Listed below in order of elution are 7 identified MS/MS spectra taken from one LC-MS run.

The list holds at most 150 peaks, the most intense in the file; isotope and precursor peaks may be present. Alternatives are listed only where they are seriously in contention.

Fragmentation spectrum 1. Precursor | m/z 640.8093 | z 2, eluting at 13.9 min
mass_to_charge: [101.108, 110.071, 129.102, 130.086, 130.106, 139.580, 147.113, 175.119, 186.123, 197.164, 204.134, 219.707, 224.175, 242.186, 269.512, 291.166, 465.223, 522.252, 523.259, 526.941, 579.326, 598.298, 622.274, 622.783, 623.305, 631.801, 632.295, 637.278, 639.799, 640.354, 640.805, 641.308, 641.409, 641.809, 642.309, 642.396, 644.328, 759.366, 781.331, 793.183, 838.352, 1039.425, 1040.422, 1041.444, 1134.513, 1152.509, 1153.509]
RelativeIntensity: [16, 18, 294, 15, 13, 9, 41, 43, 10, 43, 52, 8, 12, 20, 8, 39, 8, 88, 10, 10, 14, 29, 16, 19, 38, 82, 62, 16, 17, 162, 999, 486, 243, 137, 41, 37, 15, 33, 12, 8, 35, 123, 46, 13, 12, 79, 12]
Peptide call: KLGGSGGSN(deam)GSSSGK
Confidence: confident, 99%
Alternatives: none close
Fragment annotation: 101.108 a1, 129.102 y1-H2O, 130.086 y1-NH3, 130.106 y1-H2O isotope, 147.113 y1, 186.123 y2-H2O, 204.134 y2, 224.175 b2-H2O, 242.186 b2, 291.166 y3, 522.252 y6, 523.259 y6 isotope, 631.801 precursor-H2O++, 632.295 precursor-NH3++, 637.278 y7, 640.805 precursor++, 641.308 precursor++ isotope, 641.809 precursor++ 2nd isotope, 642.309 precursor++ 3rd isotope, 644.328 b8, 759.366 b9, 781.331 y9, 838.352 y10, 1039.425 y13, 1040.422 y13 isotope, 1152.509 y14, 1153.509 y14 isotope

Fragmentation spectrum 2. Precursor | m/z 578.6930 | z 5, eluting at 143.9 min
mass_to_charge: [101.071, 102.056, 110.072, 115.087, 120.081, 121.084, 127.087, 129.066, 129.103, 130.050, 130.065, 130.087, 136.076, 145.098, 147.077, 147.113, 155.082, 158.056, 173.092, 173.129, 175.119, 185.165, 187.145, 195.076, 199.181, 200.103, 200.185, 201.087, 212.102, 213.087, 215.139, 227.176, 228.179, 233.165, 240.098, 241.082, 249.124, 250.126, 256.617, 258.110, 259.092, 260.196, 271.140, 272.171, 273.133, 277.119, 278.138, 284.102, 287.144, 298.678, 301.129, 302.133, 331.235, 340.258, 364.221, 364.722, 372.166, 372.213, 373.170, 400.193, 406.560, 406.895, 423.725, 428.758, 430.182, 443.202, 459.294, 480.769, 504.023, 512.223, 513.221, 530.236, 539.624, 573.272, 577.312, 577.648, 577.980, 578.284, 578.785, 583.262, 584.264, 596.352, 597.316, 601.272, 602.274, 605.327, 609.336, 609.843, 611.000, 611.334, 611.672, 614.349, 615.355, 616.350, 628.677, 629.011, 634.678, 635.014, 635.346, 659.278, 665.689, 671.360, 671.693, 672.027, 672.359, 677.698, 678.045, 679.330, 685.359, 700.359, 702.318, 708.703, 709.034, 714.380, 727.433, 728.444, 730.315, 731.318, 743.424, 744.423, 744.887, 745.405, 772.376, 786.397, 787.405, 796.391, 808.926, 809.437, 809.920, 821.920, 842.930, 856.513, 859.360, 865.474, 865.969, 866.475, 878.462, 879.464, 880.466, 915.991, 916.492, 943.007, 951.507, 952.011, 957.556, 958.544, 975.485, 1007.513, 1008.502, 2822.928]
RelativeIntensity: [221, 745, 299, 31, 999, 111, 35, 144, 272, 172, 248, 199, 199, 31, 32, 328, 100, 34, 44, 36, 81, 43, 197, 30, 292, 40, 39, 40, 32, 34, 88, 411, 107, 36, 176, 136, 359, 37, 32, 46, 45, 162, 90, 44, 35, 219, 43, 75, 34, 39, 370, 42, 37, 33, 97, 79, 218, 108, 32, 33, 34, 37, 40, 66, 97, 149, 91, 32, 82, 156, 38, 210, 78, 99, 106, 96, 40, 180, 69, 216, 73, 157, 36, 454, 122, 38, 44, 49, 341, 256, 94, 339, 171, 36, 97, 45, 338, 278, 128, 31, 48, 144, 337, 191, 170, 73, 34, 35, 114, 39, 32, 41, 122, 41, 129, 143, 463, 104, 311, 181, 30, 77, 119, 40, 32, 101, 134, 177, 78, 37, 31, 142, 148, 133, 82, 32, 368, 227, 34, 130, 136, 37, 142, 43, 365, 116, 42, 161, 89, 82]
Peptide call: YHAASAEEQATIERNPYTIFHQALK isolated at M+1
Confidence: probable, 85%
Alternatives: other (unlikely, 15%)
Fragment annotation: 101.071 immonium Q, 102.056 immonium E, 110.072 immonium H, 120.081 immonium F, 121.084 immonium F isotope, 129.103 y1-H2O, 130.087 y1-NH3, 136.076 immonium Y, 145.098 internal AT-CO, 147.113 y1, 155.082 internal AT-H2O, 173.092 internal AT, 187.145 internal TI-CO, 200.103 internal QA, 201.087 internal AE, 212.102 internal NP, 215.139 internal TI, 240.098 internal EQ-H2O, 241.082 internal EE-H2O, 256.617 b5-H2O++, 258.110 internal EQ, 259.092 internal EE, 260.196 y2, 273.133 a2, 298.678 y5++, 301.129 b2, 302.133 b2 isotope, 331.235 y3, 372.166 b3, 372.213 y6++, 373.170 b3 isotope, 400.193 internal ERN, 406.560 y10+++, 406.895 y10+++ isotope, 428.758 y7++, 430.182 b8++, 443.202 b4, 459.294 y4, 512.223 b5-H2O, 530.236 b5, 539.624 y13+++, 583.262 b6-H2O, 584.264 b6-H2O isotope, 596.352 y5, 601.272 b6, 602.274 b6 isotope, 609.336 y10++, 609.843 y10++ isotope, 611.000 y15+++, 611.334 y15+++ isotope, 611.672 y15+++ 2nd isotope, 634.678 y16+++, 635.014 y16+++ isotope, 635.346 y16+++ 2nd isotope, 702.318 a7, 730.315 b7, 731.318 b7 isotope, 743.424 y6, 744.423 y6 isotope, 808.926 y13++, 856.513 y7, 859.360 b8, 865.474 y14++, 865.969 y14++ isotope, 866.475 y14++ 2nd isotope, 915.991 y15++, 916.492 y15++ isotope, 943.007 y16-NH3++, 951.507 y16++, 952.011 y16++ isotope, 957.556 y8

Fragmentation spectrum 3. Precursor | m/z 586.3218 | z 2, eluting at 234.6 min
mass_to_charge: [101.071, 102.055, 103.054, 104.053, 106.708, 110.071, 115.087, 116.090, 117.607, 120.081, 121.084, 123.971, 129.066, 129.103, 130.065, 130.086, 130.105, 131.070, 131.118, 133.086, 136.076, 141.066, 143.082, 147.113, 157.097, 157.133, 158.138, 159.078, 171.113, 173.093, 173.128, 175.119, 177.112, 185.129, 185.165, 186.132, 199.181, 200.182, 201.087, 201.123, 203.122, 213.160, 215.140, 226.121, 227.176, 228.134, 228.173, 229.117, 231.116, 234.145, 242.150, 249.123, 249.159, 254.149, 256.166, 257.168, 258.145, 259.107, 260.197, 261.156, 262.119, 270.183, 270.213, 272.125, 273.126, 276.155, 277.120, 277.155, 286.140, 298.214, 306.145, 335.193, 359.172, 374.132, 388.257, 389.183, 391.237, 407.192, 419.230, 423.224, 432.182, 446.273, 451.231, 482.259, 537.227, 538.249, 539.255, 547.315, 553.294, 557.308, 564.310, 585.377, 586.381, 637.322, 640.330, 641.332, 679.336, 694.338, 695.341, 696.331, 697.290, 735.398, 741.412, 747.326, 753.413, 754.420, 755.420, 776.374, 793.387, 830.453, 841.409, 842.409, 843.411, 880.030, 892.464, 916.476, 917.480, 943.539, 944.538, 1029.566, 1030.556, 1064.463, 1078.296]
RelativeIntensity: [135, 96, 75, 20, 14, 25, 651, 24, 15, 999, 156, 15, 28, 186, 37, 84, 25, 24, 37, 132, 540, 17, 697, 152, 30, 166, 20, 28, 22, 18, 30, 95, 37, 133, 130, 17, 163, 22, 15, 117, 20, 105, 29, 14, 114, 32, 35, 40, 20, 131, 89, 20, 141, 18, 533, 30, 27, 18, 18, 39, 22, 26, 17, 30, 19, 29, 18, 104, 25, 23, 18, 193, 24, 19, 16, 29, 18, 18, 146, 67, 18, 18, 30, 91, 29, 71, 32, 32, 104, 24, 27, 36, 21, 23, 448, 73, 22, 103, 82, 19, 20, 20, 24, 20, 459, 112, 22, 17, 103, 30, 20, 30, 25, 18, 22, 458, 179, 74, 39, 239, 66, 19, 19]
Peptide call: (carb)-VLYLSAFTSK
Confidence: confident, 99%
Alternatives: none close
Fragment annotation: 115.087 a1, 116.090 a1 isotope, 120.081 immonium F, 121.084 immonium F isotope, 129.103 y1-H2O, 130.086 y1-NH3, 130.105 y1-H2O isotope, 136.076 immonium Y, 141.066 internal SA-H2O, 143.082 b1, 147.113 y1, 159.078 internal SA, 173.128 internal LS-CO, 201.123 internal LS, 228.173 a2, 234.145 y2, 249.123 internal FT, 256.166 b2, 257.168 b2 isotope, 277.155 y5++, 306.145 internal SAF, 335.193 y3, 391.237 a3, 407.192 internal SAFT, 419.230 b3, 482.259 y4, 553.294 y5, 640.330 y6, 641.332 y6 isotope, 735.398 y7-H2O, 753.413 y7, 754.420 y7 isotope, 755.420 y7 2nd isotope, 916.476 y8, 917.480 y8 isotope, 1029.566 y9

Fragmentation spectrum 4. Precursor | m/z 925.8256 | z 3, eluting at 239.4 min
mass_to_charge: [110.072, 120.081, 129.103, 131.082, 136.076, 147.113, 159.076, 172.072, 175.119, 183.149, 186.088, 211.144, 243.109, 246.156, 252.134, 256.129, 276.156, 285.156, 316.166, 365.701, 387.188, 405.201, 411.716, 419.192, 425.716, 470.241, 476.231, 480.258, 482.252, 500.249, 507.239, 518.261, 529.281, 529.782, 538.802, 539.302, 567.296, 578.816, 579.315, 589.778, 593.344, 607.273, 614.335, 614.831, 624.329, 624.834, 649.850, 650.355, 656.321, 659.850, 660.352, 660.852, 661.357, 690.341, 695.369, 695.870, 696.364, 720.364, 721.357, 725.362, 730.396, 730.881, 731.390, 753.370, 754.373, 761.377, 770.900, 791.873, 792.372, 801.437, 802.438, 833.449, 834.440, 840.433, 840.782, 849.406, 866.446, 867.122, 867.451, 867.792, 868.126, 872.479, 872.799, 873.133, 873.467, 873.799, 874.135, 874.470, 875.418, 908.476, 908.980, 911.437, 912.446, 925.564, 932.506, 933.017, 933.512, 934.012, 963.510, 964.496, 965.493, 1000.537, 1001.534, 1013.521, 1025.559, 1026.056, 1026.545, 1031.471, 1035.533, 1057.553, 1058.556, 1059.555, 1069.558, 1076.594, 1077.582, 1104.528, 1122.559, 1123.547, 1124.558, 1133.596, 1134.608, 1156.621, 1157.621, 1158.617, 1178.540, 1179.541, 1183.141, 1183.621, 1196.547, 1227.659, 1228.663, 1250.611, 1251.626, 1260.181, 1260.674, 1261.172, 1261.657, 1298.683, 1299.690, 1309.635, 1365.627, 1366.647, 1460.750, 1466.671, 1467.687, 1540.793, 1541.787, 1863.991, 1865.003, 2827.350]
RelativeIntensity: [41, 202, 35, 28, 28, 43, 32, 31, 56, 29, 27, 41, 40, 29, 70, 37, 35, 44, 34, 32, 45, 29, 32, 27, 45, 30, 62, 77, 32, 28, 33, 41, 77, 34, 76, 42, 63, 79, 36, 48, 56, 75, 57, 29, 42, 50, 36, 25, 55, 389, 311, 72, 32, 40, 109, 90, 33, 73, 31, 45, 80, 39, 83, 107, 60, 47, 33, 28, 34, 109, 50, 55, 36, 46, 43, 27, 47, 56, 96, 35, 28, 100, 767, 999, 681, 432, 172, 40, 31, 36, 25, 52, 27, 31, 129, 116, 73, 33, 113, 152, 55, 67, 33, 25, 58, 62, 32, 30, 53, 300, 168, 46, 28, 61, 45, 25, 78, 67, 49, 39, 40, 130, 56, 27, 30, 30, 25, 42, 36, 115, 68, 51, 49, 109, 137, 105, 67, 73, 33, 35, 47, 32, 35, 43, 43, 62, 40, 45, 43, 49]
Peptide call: SAPPGPFAWPLIGNAAAVGQAAHLSFAR isolated at M+1
Confidence: probable, 90%
Alternatives: none close
Fragment annotation: 110.072 immonium H, 120.081 immonium F, 131.082 a2, 159.076 b2, 175.119 y1, 243.109 internal GNA, 246.156 y2, 252.134 internal PPG, 256.129 b3, 285.156 internal IGN, 316.166 internal PFA, 365.701 y6++, 470.241 internal PGPFA, 480.258 y4, 529.281 y10++, 529.782 y10++ isotope, 567.296 internal PPGPFA, 578.816 y11++, 579.315 y11++ isotope, 593.344 y5, 614.335 y12++, 614.831 y12++ isotope, 649.850 y13++, 650.355 y13++ isotope, 656.321 internal PGPFAW, 725.362 b8, 730.396 y6, 770.900 y16++, 801.437 y7, 802.438 y7 isotope, 872.479 y8, 872.799 y26+++, 873.133 y26+++ isotope, 873.467 y26+++ 2nd isotope, 873.799 y26+++ 3rd isotope, 911.437 b9, 912.446 b9 isotope, 932.506 y19++, 1000.537 y9, 1001.534 y9 isotope, 1025.559 y20++, 1026.056 y20++ isotope, 1057.553 y10, 1058.556 y10 isotope, 1059.555 y10 2nd isotope, 1134.608 y22++, 1156.621 y11, 1157.621 y11 isotope, 1158.617 y11 2nd isotope, 1183.141 y23++, 1227.659 y12, 1228.663 y12 isotope, 1260.181 y25++, 1260.674 y25++ isotope, 1261.172 y25++ 2nd isotope, 1298.683 y13, 1299.690 y13 isotope, 1540.793 y16, 1541.787 y16 isotope, 1863.991 y19, 1865.003 y19 isotope

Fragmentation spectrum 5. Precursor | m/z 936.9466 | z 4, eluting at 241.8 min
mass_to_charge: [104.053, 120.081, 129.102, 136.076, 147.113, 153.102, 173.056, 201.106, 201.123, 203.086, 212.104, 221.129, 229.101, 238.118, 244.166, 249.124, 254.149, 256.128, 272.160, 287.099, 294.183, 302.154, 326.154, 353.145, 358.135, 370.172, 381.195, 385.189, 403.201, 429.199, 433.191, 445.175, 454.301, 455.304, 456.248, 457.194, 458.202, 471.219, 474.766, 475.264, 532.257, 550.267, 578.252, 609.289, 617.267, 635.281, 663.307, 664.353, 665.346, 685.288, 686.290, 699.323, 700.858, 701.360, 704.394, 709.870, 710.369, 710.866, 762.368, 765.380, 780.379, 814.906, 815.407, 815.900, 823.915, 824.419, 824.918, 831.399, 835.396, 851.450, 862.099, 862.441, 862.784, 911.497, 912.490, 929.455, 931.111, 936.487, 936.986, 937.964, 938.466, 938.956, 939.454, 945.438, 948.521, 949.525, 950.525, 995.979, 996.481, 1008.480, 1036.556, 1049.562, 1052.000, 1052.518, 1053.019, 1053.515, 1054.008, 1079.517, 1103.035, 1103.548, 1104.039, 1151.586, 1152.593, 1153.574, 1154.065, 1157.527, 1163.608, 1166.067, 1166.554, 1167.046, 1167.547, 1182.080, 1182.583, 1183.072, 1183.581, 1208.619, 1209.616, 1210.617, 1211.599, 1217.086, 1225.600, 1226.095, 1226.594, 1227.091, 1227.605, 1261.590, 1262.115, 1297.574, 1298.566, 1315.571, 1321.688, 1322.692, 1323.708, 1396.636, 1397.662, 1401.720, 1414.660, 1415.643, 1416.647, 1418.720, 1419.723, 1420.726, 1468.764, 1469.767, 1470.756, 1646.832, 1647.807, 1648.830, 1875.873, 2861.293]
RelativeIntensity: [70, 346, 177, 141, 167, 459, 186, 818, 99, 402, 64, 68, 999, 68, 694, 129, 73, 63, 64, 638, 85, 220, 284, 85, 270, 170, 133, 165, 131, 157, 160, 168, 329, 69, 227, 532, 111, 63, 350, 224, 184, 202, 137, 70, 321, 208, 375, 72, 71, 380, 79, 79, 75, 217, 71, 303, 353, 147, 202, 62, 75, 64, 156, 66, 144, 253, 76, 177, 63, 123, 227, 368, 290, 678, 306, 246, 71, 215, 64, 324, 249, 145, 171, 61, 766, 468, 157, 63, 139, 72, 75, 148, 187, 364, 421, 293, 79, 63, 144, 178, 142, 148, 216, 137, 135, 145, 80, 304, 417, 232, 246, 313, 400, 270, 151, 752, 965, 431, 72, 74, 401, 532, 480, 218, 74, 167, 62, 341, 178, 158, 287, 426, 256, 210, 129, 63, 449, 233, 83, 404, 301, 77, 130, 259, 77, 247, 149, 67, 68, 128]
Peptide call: GGSGGFTAPVGGPDGTVPMPMPMPMPSANTPFSYPLPK
Confidence: probable, 90%
Alternatives: none close
Fragment annotation: 104.053 immonium M, 120.081 immonium F, 129.102 y1-H2O, 136.076 immonium Y, 147.113 y1, 212.104 internal GGP, 238.118 internal PSA-H2O, 244.166 y2, 254.149 internal PVG, 256.128 internal PSA, 326.154 internal PMP, 370.172 internal PSAN, 445.175 b6-H2O, 454.301 y4, 455.304 y4 isotope, 457.194 internal PMPM, 458.202 internal PMPM isotope, 471.219 internal PSANT, 474.766 y8++, 475.264 y8++ isotope, 617.267 b8-H2O, 635.281 b8, 685.288 internal PMPMPM, 686.290 internal PMPMPM isotope, 700.858 y13-H2O++, 701.360 y13-NH3++, 704.394 y6, 709.870 y13++, 710.369 y13++ isotope, 710.866 y13++ 2nd isotope, 814.906 y15-H2O++, 815.407 y15-NH3++, 823.915 y15++, 824.419 y15++ isotope, 824.918 y15++ 2nd isotope, 831.399 b10, 851.450 y7, 929.455 y17-NH3++, 945.438 b12, 948.521 y8, 949.525 y8 isotope, 950.525 y8 2nd isotope, 1049.562 y9, 1052.000 y19++, 1157.527 b14, 1163.608 y10, 1166.067 y21++, 1297.574 b16-H2O, 1298.566 b16-H2O isotope, 1315.571 b16, 1321.688 y12, 1322.692 y12 isotope, 1396.636 b17-H2O, 1401.720 y13-NH3, 1414.660 b17, 1418.720 y13, 1419.723 y13 isotope, 1420.726 y13 2nd isotope, 1646.832 y15

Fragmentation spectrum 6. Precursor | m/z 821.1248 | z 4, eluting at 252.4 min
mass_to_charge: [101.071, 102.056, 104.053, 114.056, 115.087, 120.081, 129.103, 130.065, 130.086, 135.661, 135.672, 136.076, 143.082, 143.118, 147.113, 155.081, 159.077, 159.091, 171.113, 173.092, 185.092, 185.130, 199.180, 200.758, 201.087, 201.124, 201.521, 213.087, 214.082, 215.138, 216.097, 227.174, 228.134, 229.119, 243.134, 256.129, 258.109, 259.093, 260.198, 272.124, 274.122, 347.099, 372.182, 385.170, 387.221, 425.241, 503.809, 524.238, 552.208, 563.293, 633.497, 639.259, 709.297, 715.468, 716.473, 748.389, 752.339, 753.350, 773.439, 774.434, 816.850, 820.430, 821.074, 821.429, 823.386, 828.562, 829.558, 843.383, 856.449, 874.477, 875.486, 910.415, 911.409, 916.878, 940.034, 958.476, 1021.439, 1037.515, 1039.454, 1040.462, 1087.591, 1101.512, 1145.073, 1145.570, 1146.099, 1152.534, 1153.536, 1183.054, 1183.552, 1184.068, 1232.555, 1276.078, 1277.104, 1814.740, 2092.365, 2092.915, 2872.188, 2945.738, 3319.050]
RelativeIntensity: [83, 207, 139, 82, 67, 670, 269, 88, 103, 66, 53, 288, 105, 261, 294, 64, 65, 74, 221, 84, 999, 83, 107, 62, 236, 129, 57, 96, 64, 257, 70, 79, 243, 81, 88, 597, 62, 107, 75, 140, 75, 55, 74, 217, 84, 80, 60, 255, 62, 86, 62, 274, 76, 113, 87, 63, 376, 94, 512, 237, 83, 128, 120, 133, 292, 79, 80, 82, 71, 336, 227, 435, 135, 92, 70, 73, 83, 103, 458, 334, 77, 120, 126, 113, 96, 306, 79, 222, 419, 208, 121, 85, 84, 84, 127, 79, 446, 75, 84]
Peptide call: (ac)-AAAEEGC(cam)SVGAEADRELEELLESALDDFDK
Confidence: probable, 90%
Alternatives: none close
Fragment annotation: 102.056 immonium E, 114.056 b1, 115.087 internal AA-CO, 120.081 immonium F, 129.103 y1-H2O, 130.086 y1-NH3, 143.082 internal AA, 147.113 y1, 159.077 internal SA, 173.092 internal AE-CO, 185.092 b2, 185.130 internal AL, 199.180 internal LL-CO, 201.087 internal AE, 201.124 internal LD-CO, 215.138 internal EL-CO, 227.174 internal LL, 228.134 a3, 229.119 internal LD, 243.134 internal EL, 256.129 b3, 258.109 internal GAE, 259.093 internal EE, 272.124 internal AAE, 347.099 internal EGC(cam), 385.170 b4, 524.238 y4, 639.259 y5, 752.339 y6, 816.850 precursor-NH3++++, 823.386 y7, 910.415 y8, 1021.439 y9-H2O, 1039.454 y9, 1040.462 y9 isotope, 1152.534 y10, 1153.536 y10 isotope, 1183.054 y21++, 1183.552 y21++ isotope

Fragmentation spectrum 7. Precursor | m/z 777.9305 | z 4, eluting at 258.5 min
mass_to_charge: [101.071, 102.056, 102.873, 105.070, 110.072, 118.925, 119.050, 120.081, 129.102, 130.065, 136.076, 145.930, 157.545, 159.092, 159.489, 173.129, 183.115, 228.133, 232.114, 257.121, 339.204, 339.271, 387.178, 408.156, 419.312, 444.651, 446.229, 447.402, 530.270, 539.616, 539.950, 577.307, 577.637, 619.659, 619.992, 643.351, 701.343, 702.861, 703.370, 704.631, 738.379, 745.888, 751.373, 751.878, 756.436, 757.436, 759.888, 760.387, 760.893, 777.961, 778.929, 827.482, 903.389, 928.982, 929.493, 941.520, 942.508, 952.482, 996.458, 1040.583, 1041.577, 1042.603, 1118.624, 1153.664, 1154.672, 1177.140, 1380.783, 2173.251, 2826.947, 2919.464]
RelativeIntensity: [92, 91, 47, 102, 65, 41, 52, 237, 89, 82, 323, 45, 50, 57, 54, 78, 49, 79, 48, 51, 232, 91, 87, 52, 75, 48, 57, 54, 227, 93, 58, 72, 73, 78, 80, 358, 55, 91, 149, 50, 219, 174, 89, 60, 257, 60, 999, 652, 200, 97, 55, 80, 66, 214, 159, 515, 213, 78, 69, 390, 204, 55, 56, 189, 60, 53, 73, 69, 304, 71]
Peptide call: (carb)-HAFEIIHLLTGENPLQVLVNAIINSGPR
Confidence: probable, 90%
Alternatives: none close
Fragment annotation: 101.071 immonium Q, 102.056 immonium E, 110.072 immonium H, 120.081 immonium F, 228.133 internal QV, 257.121 y5-NH3++, 339.204 internal PLQ, 446.229 b7++, 530.270 y5, 619.659 b16+++, 619.992 b16+++ isotope, 643.351 y6, 702.861 b12++, 751.373 b13-NH3++, 751.878 b13-NH3++ isotope, 756.436 y7, 757.436 y7 isotope, 759.888 b13++, 760.387 b13++ isotope, 760.893 b13++ 2nd isotope, 827.482 y8, 928.982 b16++, 941.520 y9, 1040.583 y10, 1153.664 y11, 1154.672 y11 isotope, 1177.140 b21++, 1380.783 y13

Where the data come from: Species of origin: Homo sapiens. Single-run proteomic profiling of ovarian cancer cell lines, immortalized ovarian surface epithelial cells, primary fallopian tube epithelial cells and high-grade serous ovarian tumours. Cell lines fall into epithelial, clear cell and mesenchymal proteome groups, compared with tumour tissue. Experimental condition: material: cell line; strain: TOV112DR. Protein cleavage by trypsin. Fragmentation by HCD.